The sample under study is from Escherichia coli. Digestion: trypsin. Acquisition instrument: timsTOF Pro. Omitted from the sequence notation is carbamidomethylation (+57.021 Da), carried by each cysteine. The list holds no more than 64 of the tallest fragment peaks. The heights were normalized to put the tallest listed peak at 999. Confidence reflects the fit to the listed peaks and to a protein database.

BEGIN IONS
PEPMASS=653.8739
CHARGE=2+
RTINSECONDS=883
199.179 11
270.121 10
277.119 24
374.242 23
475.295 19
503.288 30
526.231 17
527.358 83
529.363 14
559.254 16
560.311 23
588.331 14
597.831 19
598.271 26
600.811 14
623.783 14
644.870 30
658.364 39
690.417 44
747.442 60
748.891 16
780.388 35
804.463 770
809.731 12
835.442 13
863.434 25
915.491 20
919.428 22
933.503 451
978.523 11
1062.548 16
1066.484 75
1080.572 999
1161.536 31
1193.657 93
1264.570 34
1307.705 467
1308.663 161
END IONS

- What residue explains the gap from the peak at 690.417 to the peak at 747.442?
  The step is 57.025; glycine (G) has residue mass 57.021 and matches it.

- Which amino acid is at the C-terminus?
  That is lysine (K).

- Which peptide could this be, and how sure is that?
  LLFEGGYPVLAK
Conf.: 0.99

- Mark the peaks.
  1080.572: y10
804.463: y8
933.503: y9
1193.657: y11
527.358: y5
747.442: y7
690.417: y6
780.388: b7
644.870: precursor-H2O++
503.288: b4
277.119: internal-FE
560.311: b5
374.242: b3
915.491: y9-H2O
475.295: a4
1062.548: y10-H2O
588.331: y11-H2O++
199.179: a2

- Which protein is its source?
  tRNA (guanosine(18)-2'-O)-methyltransferase (trmH, P0AGJ3), residues 186 to 197.